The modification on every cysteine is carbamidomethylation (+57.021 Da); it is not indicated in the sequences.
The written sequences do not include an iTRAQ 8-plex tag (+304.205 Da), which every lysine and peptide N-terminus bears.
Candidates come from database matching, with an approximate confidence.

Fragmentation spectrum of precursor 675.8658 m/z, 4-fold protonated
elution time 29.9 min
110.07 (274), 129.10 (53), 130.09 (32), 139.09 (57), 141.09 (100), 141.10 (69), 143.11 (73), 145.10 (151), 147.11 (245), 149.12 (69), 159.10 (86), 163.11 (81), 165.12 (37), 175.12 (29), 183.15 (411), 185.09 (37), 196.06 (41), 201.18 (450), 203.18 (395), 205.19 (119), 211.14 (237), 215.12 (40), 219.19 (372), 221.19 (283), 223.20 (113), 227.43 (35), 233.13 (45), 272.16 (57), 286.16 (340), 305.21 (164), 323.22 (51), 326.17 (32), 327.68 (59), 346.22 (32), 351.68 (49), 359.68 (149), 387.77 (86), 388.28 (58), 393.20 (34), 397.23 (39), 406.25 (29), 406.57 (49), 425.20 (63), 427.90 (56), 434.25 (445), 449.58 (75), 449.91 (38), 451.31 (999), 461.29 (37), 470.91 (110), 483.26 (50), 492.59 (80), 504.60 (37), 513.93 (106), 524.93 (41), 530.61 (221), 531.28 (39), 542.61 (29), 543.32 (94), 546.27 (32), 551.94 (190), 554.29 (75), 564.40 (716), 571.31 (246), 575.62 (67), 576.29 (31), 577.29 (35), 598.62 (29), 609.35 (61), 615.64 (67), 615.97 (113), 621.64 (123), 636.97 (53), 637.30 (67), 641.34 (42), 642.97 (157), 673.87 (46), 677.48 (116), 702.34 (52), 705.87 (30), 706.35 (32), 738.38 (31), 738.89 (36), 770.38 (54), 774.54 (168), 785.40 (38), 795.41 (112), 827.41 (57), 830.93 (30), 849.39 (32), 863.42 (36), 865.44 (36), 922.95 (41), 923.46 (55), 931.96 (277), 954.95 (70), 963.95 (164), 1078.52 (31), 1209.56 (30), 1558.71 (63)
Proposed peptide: EHMM(ox)KEENASDPLIK (0.65); EHM(ox)MKEENASDPLIK (0.30)
The peaks do not settle the modification site.
Source protein: Dehydrogenase/reductase 1 (DHRS1, A0A452DXW0); Protein positions: 203-217
Interpreted peaks for the first candidate:
ion	m/z
y1 +K	451.31
y2 +I	564.40
y3 +L	677.48
y4 +P	774.54
y4(2+)	387.77
b1 +E	434.25
b2 +H	571.31
b2(2+)	286.16
b3 +M	702.34
b3(2+)	351.68
b4 +M(ox)	849.39
b4(2+)	425.20
b5(2+) +K	641.34
b5(3+)	427.90
b6(2+) +E	705.87
b6(3+)	470.91
b7(2+) +E	770.38
b7(3+)	513.93
b8(2+) +N	827.41
b8(3+)	551.94
b9(3+) +A	575.62
b11(2+) +SD	963.95
b11(3+)	642.97
b11-H2O(2+)	954.95
a1	406.25
a2	543.32
int(PL-CO)	183.15
int(PL)	211.14
int(DPL)	326.17
imm(H)	110.07
whole tag	305.21

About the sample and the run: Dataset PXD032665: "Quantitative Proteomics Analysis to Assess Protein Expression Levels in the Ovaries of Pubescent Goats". Species: Capra hircus. Sample conditions: strain: Anhui white goat; material: ovary; itraq mix: prepubertal and pubertal ovaries. Proteolysis was carried out with trypsin. Analysis was carried out on Q Exactive HF.